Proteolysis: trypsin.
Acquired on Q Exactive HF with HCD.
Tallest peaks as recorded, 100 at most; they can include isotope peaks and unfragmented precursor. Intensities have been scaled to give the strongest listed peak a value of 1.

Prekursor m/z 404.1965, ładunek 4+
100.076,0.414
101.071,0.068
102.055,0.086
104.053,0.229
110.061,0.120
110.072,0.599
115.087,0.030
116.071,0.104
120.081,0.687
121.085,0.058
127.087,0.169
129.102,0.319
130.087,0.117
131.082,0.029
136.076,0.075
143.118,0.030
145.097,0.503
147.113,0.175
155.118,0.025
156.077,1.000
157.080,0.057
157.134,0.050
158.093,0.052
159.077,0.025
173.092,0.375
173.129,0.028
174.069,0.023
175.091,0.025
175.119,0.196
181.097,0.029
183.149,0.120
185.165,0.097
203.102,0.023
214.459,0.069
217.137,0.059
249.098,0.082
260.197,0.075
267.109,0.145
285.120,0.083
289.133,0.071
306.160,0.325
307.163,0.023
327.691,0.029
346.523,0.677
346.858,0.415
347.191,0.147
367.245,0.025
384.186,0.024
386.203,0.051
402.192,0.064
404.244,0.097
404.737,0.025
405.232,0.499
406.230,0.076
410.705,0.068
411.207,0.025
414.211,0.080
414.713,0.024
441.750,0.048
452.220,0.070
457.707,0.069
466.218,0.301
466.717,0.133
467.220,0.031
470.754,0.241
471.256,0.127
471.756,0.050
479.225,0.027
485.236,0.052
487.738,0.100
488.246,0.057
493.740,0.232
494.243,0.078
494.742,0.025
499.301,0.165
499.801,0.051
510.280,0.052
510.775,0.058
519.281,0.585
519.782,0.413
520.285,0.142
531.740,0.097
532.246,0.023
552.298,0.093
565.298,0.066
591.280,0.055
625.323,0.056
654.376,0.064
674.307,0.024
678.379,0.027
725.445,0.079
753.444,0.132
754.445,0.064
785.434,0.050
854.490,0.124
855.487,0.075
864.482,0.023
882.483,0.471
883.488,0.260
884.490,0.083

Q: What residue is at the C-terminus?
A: Arginine [R].

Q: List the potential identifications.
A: KEEEMRQMFVMR (confidence 99%)

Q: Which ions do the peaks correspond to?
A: imm. Q = 101.071, imm. E = 102.055, imm. M = 104.053, imm. F = 120.081, imm. F 13C = 121.085, y_1-NH3 = 158.093, y_1 = 175.119, y_2-NH3 = 289.133, y_2 = 306.160, y_2 13C = 307.163, b_6(2+) = 402.192, b_7-NH3(2+) = 457.707, b_7(2+) = 466.218, b_7(2+) 13C = 466.717, b_7(2+) 13C2 = 467.220, b_8(2+) = 531.740, b_8(2+) 13C = 532.246, y_4 = 552.298

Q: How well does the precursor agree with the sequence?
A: The computed m/z is 404.1954; the error is therefore +2.8 ppm.

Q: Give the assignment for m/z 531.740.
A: The ion b_8(2+) accounts for m/z 531.740: the first 8 residues (KEEEMRQM), charge 2+.

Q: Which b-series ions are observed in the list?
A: b6, b7 and b8.